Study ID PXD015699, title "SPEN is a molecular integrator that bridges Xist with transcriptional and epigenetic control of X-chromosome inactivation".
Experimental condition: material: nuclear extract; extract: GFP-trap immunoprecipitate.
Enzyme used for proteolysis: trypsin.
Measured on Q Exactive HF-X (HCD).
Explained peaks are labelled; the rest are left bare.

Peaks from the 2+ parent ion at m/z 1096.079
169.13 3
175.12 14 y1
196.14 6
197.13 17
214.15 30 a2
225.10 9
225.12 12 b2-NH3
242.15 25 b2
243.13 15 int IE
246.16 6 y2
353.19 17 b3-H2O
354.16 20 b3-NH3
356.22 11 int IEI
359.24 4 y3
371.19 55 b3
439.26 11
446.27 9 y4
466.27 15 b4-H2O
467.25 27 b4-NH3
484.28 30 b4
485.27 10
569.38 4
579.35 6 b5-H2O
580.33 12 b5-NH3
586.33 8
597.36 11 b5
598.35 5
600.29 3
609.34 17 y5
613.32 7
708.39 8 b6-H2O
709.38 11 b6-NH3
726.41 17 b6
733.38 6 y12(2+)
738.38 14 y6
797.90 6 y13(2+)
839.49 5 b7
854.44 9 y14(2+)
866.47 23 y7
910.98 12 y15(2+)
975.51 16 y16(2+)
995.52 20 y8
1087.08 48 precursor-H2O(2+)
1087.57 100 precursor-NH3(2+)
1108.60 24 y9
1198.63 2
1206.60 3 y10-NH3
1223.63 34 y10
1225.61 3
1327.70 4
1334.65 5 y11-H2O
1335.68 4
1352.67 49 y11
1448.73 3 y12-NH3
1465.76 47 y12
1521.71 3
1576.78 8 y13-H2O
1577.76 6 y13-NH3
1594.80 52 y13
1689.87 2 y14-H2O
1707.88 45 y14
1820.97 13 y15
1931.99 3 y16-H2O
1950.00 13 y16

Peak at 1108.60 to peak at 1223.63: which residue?
The gap amounts to 115.03; the matching residue is aspartate (D) at residue mass 115.03.

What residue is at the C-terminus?
R, that is, arginine.

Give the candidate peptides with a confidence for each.
QIEILELEDLEKEYSLAR
ID confidence: 99%
Other candidates: n/a

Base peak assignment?
The peak at m/z 1087.57 is the ion precursor-NH3(2+), which here means the whole peptide after loss of ammonia.

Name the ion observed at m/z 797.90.
The identity of the m/z 797.90 peak is y13(2+): the last 13 residues (ELEDLEKEYSLAR), charge 2+.

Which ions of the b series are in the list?
b2, b3, b4, b5, b6 and b7.

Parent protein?
Nuclear pore complex protein Nup160 (Nup160, Q9Z0W3), residues 1140 to 1157.